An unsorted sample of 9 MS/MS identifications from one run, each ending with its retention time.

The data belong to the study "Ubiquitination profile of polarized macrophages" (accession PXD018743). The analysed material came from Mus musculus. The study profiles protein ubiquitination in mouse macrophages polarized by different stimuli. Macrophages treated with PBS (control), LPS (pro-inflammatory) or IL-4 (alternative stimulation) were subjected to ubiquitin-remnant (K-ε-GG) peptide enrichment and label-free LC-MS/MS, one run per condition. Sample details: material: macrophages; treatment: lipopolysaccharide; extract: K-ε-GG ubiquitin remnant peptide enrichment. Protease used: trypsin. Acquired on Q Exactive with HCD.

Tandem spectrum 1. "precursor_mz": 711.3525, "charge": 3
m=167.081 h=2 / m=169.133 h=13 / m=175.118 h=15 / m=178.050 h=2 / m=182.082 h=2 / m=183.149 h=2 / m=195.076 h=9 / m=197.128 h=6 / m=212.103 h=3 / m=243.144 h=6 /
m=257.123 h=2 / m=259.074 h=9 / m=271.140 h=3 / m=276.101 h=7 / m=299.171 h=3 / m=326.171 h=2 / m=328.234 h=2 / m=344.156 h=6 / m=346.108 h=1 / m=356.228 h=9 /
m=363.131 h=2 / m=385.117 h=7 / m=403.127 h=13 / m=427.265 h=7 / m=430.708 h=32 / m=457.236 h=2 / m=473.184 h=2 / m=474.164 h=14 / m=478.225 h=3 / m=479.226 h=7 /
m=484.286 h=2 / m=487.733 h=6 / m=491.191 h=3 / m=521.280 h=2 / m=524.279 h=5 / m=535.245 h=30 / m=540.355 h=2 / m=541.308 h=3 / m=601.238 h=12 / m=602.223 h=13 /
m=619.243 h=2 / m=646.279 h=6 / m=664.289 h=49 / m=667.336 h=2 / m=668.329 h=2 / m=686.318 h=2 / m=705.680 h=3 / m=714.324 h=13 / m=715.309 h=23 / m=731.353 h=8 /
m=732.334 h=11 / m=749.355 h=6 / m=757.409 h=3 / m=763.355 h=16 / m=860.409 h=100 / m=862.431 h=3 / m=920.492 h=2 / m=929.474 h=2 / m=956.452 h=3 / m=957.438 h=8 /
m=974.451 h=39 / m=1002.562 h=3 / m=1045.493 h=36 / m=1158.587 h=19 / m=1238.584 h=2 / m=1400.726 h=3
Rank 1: QM[+15.9949]SGAQIK[+114.0429]IANPVEGSTDR (99%)
Assignments: y1 175.12, y4 478.23, y5 535.25, y6 664.29, y7 763.36, y8 860.41, y8++ 430.71, y9 974.45, y10 1045.49, y13++ 757.41, b2 276.10, b3 363.13, b5 491.19, b6 619.24, b7 732.33, b8++ 487.73, b10 1158.59, y6-H2O 646.28, b2-CH4SO 212.10, b2-NH3 259.07, b3-NH3 346.11, b4-NH3 403.13, b5-H2O 473.18, b5-NH3 474.16, b6-H2O 601.24, b6-NH3 602.22, b7-H2O 714.32, b7-NH3 715.31, b8-H2O 956.45, b8-NH3 957.44, b8-NH3++ 479.23, b16-H2O++ 862.43, p-NH3+++ 705.68, int PV-CO 169.13, int PV 197.13, int GAQ 257.12, int IAN 299.17, int PVE 326.17, int IK[+114.0429]-CO 328.23, int SGAQ 344.16, int IK[+114.0429] 356.23, int K[+114.0429]IA 427.27, int QIK[+114.0429] 484.29, int K[+114.0429]IAN 541.31
RT (min): 42.8

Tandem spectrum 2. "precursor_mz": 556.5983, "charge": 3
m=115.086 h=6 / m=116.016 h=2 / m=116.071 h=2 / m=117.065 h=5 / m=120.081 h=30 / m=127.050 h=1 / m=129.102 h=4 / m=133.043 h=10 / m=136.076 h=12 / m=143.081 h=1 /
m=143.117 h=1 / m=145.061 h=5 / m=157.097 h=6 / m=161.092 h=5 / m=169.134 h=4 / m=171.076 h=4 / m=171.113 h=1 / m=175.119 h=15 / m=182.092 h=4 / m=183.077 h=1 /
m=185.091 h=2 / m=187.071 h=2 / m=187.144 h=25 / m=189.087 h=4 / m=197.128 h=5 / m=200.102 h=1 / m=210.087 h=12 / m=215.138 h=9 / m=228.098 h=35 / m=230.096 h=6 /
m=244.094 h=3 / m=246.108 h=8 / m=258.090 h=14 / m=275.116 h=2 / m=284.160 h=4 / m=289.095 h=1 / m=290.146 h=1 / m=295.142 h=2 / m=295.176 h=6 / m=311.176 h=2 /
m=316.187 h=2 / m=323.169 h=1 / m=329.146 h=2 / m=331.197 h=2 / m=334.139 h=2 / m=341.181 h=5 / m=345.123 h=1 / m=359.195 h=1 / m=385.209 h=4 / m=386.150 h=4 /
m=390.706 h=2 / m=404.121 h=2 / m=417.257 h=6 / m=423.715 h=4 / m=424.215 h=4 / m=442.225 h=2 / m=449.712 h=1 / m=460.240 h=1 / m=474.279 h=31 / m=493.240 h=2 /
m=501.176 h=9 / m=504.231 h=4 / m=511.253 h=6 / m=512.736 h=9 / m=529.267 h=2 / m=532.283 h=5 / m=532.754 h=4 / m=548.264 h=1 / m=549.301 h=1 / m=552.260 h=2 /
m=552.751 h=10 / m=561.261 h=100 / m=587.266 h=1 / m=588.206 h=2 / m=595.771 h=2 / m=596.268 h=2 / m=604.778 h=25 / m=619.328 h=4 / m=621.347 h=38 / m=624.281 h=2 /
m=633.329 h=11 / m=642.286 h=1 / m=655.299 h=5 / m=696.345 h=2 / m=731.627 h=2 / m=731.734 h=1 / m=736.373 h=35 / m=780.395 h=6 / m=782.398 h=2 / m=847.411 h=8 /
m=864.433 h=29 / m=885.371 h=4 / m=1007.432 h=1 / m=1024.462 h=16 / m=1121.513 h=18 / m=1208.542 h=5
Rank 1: GSTLTSPC[+57.0215]QDFGK[+114.0429]R (99%)
Assignments: y1 175.12, y2 417.26, y3 474.28, y4 621.35, y4++ 311.18, y5 736.37, y6 864.43, y7 1024.46, y7++ 512.74, y8 1121.51, y8++ 561.26, y9 1208.54, y9++ 604.78, y10++ 655.30, b2 145.06, b3 246.11, b4 359.20, b5 460.24, y6-NH3 847.41, y6-H2O++ 423.72, y7-NH3 1007.43, y8-H2O++ 552.26, y8-NH3++ 552.75, y9-H2O++ 595.77, y9-NH3++ 596.27, b2-H2O 127.05, b3-H2O 228.10, b4-H2O 341.18, b5-H2O 442.23, b6-H2O 529.27, a2 117.07, a4 331.20, int SP-CO 157.10, int ST-CO 161.09, int ST-H2O 171.08, int SP 185.09, int TL-CO 187.14, int ST 189.09, int TL-H2O 197.13, int TL 215.14, int PC[+57.0215]-CO 230.10, int QD 244.09, int PC[+57.0215] 258.09, int C[+57.0215]Q 289.10, int TLT 316.19, int SPC[+57.0215] 345.12, int PC[+57.0215]Q 386.15, int C[+57.0215]QD 404.12, int PC[+57.0215]QD 501.18, imm F 120.08, imm C(cam) 133.04
RT (min): 38.8

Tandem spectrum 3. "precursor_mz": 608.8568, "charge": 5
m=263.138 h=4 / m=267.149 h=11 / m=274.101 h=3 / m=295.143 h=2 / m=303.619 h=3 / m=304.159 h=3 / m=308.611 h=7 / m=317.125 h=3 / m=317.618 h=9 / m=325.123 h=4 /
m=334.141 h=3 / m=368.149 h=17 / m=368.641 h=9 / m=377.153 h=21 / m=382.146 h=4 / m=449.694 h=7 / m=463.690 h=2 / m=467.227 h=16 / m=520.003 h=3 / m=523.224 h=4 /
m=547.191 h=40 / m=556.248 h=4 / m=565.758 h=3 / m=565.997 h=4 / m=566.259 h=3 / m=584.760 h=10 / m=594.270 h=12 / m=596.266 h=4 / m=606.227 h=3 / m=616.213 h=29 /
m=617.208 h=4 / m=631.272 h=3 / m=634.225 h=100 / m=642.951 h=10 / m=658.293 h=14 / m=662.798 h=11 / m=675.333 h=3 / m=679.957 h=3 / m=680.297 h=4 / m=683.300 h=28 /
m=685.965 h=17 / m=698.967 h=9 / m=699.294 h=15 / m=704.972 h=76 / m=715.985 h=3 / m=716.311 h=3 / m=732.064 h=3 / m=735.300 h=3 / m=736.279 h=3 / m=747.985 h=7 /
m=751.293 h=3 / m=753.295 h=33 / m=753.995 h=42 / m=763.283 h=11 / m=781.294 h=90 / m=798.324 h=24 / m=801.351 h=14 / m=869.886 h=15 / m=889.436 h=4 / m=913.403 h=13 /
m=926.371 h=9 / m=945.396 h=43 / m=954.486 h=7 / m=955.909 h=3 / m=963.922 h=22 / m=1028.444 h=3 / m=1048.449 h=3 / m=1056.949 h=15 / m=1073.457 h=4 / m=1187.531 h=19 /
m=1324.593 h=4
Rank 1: C[+57.0215]RDDSFFGETSHNYHK[+114.0429]FDSEYER (99%)
Assignments: y2 304.16, y3 467.23, y4 596.27, y5 683.30, y6 798.32, y7 945.40, y8 1187.53, y8++ 594.27, y9 1324.59, y9++ 662.80, y11++ 801.35, y12++ 869.89, y13++ 913.40, y14++ 963.92, y14+++ 642.95, y15++ 1028.44, y15+++ 685.97, y16++ 1056.95, y16+++ 704.97, y17+++ 754.00, b4 547.19, b4++ 274.10, b5 634.23, b5++ 317.62, b6 781.29, b16++ 1048.45, b16+++ 699.29, b5-H2O 616.21, b5-H2O++ 308.61, b6-H2O 763.28, b6-H2O++ 382.15, a5 606.23, a6 753.30, int FF-CO 267.15, int FF 295.14, int FGE 334.14
RT (min): 48.0

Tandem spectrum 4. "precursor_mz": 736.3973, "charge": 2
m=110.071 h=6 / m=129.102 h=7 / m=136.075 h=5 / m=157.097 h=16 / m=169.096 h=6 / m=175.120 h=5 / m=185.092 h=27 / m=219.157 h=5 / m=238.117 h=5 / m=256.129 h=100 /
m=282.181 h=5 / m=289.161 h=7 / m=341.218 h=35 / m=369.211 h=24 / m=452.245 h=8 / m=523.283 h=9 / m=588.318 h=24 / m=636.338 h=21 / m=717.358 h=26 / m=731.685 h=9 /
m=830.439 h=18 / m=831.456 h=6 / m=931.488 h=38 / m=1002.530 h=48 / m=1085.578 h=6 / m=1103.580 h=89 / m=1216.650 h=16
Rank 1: SPAITATLEGK[+114.0429]NR (99%)
Assignments: y1 175.12, y2 289.16, y4 588.32, y5 717.36, y6 830.44, y7 931.49, y8 1002.53, y9 1103.58, y10 1216.65, b2 185.09, b3 256.13, b4 369.21, y9-H2O 1085.58, b3-H2O 238.12, b5-H2O 452.25, b6-H2O 523.28, a2 157.10, a4 341.22, int PA 169.10, int PAI 282.18
RT (min): 39.5

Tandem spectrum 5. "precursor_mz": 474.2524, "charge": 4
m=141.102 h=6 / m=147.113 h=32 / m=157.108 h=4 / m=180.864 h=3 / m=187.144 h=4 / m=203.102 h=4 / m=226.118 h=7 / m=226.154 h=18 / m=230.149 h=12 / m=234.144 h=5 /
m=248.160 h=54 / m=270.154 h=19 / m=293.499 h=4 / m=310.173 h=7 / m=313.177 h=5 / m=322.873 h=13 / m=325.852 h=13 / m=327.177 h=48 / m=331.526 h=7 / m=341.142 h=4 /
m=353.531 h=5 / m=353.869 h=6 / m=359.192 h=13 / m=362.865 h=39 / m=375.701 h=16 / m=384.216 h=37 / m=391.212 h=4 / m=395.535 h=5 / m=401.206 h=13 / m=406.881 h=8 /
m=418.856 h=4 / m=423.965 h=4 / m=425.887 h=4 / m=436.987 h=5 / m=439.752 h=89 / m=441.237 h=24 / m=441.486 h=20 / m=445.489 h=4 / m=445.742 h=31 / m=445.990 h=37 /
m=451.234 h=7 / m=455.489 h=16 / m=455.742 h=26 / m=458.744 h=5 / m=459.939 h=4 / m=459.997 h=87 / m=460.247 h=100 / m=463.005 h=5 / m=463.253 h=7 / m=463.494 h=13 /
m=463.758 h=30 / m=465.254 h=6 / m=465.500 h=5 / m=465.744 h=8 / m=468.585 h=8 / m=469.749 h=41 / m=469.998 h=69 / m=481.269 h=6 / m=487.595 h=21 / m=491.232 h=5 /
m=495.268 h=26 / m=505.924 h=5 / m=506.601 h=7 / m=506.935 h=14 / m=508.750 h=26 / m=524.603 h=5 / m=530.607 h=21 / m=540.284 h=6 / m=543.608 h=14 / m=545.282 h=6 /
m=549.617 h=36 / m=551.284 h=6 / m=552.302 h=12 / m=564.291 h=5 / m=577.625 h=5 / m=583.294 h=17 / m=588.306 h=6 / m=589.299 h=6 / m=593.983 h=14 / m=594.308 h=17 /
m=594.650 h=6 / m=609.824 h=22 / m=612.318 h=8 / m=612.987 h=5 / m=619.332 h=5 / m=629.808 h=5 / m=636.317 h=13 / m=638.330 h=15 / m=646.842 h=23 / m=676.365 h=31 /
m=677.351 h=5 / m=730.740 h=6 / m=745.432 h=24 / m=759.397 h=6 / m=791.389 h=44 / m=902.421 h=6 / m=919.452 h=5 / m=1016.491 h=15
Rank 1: RRPENPKPQDGK[+114.0429]ETK (99%)
Assignments: y1 147.11, y2 248.16, y4 619.33, y4++ 310.17, y5 676.37, y6 791.39, y7 919.45, y8 1016.49, y8++ 508.75, b2++ 157.11, b4++ 270.15, b5++ 327.18, b6++ 375.70, b7++ 439.75, b7+++ 293.50, b8+++ 325.85, b9++ 552.30, b10++ 609.82, b10+++ 406.88, b11++ 638.33, b11+++ 425.89, b12++ 759.40, b12+++ 506.60, b13+++ 549.62, b14+++ 583.29, y2-H2O 230.15, y3-H2O 359.19, y7-NH3 902.42, y9-NH3++ 564.29, y10-H2O++ 612.32, b5-NH3 636.32, b11-NH3++ 629.81, p-H2O++++ 469.75, p-NH3++++ 470.00, int PQ 226.12, int PK 226.15, int PEN 341.14
RT (min): 15.5

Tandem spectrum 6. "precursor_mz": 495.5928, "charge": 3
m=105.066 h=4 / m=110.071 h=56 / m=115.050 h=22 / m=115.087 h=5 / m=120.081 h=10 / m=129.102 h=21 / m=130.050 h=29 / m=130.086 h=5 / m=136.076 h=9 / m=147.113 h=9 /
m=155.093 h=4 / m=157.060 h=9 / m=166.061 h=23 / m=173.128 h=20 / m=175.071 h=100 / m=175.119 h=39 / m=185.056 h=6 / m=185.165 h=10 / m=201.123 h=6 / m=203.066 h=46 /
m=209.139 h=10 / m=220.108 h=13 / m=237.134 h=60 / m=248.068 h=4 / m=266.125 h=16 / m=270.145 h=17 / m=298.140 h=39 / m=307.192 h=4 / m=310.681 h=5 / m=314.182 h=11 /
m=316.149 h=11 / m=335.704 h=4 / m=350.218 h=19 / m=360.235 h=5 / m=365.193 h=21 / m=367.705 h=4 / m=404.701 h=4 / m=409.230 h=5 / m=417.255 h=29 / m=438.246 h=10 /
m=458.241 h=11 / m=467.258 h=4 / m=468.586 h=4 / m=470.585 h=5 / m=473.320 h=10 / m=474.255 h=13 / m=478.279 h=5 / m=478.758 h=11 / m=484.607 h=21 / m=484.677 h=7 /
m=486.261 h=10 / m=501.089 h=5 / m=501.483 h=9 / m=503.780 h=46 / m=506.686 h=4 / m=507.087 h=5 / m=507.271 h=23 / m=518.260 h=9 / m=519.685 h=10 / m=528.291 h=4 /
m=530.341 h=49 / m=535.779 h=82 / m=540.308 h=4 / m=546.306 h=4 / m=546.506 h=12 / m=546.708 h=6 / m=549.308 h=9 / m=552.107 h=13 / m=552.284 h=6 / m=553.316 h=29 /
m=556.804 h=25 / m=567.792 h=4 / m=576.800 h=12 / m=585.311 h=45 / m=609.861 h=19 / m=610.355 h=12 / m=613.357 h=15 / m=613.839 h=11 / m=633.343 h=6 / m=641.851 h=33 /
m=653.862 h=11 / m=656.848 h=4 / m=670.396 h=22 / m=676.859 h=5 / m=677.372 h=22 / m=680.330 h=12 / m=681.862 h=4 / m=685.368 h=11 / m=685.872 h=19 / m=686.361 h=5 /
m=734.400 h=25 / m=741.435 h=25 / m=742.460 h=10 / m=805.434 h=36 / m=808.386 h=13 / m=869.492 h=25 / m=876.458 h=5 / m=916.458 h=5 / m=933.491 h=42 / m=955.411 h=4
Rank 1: DSIVHQAGM[+15.9949]LK[+114.0429]R (99%)
Assignments: y1 175.12, y2 417.26, y3 530.34, y4 677.37, y5 734.40, y5++ 367.71, y6 805.43, y7 933.49, y7++ 467.26, y8++ 535.78, y9++ 585.31, y10++ 641.85, y11++ 685.37, b2 203.07, b3 316.15, b5 552.28, b6 680.33, b8 808.39, b8++ 404.70, y5-CH4SO 670.40, y5-CH4SO++ 335.70, y6-CH4SO 741.44, y7-CH4SO 869.49, y7-NH3 916.46, y8-CH4SO++ 503.78, y9-CH4SO++ 553.32, y9-NH3++ 576.80, y10-NH3++ 633.34, y11-NH3++ 676.86, b2-H2O 185.06, b3-H2O 298.14, a2 175.07, int SI-CO 173.13, int SI 201.12, int VH-CO 209.14, int VH 237.13, int HQ 266.13, int IVH 350.22, int VHQ 365.19, int IVHQ 478.28, imm H 110.07
RT (min): 33.3

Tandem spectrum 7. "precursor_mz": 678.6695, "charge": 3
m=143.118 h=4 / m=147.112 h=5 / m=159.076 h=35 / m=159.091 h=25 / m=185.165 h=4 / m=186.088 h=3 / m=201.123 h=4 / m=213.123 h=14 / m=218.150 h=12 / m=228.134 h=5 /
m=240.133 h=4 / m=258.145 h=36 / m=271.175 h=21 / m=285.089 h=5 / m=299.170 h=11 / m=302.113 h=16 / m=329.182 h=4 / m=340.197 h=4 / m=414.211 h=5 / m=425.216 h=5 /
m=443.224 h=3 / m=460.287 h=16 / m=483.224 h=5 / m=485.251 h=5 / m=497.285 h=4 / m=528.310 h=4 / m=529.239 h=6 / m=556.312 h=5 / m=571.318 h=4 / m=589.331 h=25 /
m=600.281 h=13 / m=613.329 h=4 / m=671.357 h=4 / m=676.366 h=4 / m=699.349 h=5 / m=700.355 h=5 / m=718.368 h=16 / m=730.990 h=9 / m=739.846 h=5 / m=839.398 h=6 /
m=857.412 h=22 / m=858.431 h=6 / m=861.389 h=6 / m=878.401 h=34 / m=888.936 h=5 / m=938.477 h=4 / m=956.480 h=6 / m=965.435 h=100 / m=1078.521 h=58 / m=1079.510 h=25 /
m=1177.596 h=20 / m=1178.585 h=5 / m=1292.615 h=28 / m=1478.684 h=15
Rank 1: TGVAGGLWDVLSC[+57.0215]EEK[+114.0429]AK (99%)
Assignments: y1 147.11, y2 218.15, y3 460.29, y4 589.33, y5 718.37, y6 878.40, y7 965.44, y7++ 483.22, y8 1078.52, y9 1177.60, y10 1292.62, y11 1478.68, y11++ 739.85, y15++ 888.94, y16++ 938.48, b2 159.08, b3 258.15, b4 329.18, b6 443.22, b7 556.31, b9 857.41, b10 956.48, y2-NH3 201.12, y4-H2O 571.32, y5-H2O 700.36, y6-NH3 861.39, b3-H2O 240.13, b6-H2O 425.22, b9-H2O 839.40, a7 528.31, int AGG 186.09, int GVA 228.13, int AGGL 299.17, int WD 302.11, int GGLW 414.21, imm W 159.09
RT (min): 69.9

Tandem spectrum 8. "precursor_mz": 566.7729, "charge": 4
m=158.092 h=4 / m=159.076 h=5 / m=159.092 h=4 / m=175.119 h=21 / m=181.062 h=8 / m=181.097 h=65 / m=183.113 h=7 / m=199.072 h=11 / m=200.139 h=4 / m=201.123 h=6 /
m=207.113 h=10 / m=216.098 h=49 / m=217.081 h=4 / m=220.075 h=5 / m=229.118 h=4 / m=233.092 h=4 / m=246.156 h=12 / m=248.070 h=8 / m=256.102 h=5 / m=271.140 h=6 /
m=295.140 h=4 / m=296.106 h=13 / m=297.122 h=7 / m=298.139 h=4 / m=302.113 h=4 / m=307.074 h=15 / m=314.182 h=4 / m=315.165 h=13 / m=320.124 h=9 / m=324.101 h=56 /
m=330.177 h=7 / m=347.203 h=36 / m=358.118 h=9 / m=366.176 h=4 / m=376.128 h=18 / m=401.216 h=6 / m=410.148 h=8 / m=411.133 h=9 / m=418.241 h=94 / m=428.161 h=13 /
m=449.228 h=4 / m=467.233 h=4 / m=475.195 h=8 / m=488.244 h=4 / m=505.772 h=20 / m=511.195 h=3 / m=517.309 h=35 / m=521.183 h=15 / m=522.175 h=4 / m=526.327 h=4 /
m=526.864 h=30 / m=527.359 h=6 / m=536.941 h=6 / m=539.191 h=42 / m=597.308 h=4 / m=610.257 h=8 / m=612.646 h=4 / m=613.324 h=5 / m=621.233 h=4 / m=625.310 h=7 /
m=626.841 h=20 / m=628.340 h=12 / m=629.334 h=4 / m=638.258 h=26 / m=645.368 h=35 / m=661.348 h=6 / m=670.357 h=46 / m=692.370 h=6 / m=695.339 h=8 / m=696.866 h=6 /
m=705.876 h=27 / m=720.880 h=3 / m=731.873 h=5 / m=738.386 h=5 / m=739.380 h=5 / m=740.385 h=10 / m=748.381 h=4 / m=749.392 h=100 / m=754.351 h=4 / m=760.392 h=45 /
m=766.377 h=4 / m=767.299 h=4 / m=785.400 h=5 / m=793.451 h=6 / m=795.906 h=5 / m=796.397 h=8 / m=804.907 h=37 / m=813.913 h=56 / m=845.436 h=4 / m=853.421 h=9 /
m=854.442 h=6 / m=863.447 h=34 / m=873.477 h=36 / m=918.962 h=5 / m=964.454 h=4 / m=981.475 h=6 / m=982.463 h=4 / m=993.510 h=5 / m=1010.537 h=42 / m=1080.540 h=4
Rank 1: YC[+57.0215]SQVESASK[+114.0429]HLDQVATAR (99%)
Assignments: y1 175.12, y2 246.16, y3 347.20, y4 418.24, y5 517.31, y6 645.37, y7 760.39, y8 873.48, y9 1010.54, y9++ 505.77, y10++ 626.84, y11++ 670.36, y12++ 705.88, y13++ 749.39, y14++ 813.91, y15++ 863.45, b2 324.10, b3 411.13, b4 539.19, b5 638.26, b6 767.30, y1-NH3 158.09, y3-NH3 330.18, y4-NH3 401.22, y6-NH3 628.34, y6-H2O++ 314.18, y9-NH3 993.51, y11-H2O++ 661.35, y12-H2O++ 696.87, y13-H2O++ 740.39, y14-H2O++ 804.91, y15-H2O++ 854.44, y16-NH3++ 918.96, b4-H2O 521.18, b5-NH3 621.23, a2 296.11, a4 511.20, int SA 159.08, int ES-H2O 199.07, int VE-CO 201.12, int SQ 216.10, int ES 217.08, int C[+57.0215]S-CO 220.08, int VE 229.12, int C[+57.0215]S 248.07, int SQV 315.17, int C[+57.0215]SQ-H2O 358.12, int HLD 366.18, int C[+57.0215]SQ 376.13, int SK[+114.0429]H-H2O 449.23, int SK[+114.0429]H 467.23, int C[+57.0215]SQV 475.20, int SASK[+114.0429] 488.24
RT (min): 43.8

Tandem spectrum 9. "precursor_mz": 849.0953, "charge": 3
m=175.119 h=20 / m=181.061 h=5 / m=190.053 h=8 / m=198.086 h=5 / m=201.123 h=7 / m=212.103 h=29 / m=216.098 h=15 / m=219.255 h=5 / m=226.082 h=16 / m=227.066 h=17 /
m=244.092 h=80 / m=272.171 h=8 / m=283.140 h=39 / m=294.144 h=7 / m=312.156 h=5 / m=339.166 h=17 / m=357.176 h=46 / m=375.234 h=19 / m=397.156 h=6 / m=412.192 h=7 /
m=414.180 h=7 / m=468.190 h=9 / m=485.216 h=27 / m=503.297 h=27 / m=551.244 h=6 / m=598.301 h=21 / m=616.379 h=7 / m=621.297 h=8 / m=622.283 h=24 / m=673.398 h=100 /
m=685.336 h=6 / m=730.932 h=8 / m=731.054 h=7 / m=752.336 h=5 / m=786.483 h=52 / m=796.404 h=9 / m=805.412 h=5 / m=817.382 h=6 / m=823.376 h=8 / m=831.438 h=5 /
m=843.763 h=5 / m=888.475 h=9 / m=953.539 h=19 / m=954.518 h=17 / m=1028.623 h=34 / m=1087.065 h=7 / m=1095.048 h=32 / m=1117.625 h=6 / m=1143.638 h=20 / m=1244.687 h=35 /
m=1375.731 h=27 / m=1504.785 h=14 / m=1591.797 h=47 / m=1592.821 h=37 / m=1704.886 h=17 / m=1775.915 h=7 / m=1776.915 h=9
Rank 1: QDLPNAMAISEMTDK[+114.0429]LGLQSLR (99%)
Assignments: y1 175.12, y3 375.23, y4 503.30, y5 616.38, y6 673.40, y7 786.48, y8 1028.62, y9 1143.64, y10 1244.69, y11 1375.73, y12 1504.79, y13 1591.80, y13++ 796.40, y14 1704.89, y15 1775.92, y15++ 888.48, y19++ 1095.05, b2 244.09, b3 357.18, b2-H2O 226.08, b2-NH3 227.07, b3-H2O 339.17, b5-NH3 551.24, b6-H2O 621.30, b6-NH3 622.28, b7-H2O 752.34, b8-H2O 823.38, a2 216.10, int IS 201.12, int PN 212.10, int PNA 283.14, int PNAM 414.18, int PNAMA 485.22, int PNAMAI 598.30, y15 isotope 1776.92
RT (min): 80.0